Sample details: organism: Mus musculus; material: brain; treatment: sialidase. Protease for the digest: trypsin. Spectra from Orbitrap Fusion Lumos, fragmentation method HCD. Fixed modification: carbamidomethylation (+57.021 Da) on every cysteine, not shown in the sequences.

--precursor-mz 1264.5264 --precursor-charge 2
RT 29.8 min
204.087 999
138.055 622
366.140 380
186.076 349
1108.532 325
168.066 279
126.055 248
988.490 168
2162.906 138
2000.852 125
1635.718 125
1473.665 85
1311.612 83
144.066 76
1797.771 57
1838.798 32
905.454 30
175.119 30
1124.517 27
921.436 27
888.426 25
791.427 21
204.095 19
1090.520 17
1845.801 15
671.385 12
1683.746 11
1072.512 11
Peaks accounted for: no ion series assigned
Suggested sequence: unknown
Observed mass: 2527.038 Da